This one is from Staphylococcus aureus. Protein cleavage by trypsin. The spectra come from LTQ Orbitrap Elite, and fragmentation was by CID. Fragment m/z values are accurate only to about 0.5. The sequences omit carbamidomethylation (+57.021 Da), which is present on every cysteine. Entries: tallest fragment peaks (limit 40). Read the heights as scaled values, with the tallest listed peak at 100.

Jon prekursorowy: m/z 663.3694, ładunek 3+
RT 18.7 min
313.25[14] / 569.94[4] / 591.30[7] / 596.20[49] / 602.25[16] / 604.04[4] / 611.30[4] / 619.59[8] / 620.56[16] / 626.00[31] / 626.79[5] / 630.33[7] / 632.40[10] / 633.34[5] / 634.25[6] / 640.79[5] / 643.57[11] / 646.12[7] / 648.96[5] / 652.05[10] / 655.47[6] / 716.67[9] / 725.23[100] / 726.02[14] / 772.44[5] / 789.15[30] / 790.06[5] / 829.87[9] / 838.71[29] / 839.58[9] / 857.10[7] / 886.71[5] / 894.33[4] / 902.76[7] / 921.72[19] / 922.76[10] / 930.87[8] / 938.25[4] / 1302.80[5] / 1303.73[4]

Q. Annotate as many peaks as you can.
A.
- y11++, 619.59
- y13++ +PN, 725.23
- y14++ +K, 789.15
- y15++ +V, 838.71
- y16++ +Q, 902.76
- y16+++, 602.25
- y17++ +A, 938.25
- y17+++, 626.00
- b3+ +IAQ, 313.25
- b16++, 857.10
- b17++ +E, 921.72
- y16-H2O+++, 596.20
- y15-H2O++ or y15-NH3++, 829.87

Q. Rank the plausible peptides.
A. IAQVKPNNTGIRASVYEK - 99%

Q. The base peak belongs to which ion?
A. m/z 725.23 corresponds to y13++, i.e. the last 13 residues (PNNTGIRASVYEK), charge 2+.

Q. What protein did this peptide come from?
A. Bifunctional autolysin (atl, P0C5Z8), residues 790 to 807 (shared; other genes: 17).

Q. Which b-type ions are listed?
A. b3, b16 and b17.

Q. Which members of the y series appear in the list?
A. y11, y13, y14, y15, y16 and y17.